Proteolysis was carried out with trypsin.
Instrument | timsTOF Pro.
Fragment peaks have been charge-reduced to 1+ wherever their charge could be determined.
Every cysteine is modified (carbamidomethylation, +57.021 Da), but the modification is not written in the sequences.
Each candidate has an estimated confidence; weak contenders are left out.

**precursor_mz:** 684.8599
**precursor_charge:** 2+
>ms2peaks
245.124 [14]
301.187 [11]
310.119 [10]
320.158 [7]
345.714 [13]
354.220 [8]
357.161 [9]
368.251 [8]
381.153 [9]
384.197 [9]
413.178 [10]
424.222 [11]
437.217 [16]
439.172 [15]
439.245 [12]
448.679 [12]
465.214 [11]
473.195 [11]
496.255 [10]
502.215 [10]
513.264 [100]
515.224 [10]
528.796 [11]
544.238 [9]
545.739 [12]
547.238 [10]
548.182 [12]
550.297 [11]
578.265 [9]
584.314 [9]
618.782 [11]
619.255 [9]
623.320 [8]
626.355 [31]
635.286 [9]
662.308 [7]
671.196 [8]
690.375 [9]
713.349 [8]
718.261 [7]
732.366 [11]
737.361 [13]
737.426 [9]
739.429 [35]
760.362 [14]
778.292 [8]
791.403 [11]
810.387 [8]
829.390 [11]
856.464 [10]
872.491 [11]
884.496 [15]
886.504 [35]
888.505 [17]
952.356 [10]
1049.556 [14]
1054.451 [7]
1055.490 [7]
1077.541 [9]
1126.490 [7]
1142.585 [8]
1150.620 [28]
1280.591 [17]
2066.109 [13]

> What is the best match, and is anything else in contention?
FATYFIIPDPGK, probability 99%

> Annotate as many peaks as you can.
y3 (301.187), b3 (320.158), int YFI (424.222), b4-H2O (465.214), y5 (513.264), y6 (626.355), y7 (739.429), b7 (856.464), y8 (886.504), y9 (1049.556), y10 (1150.620)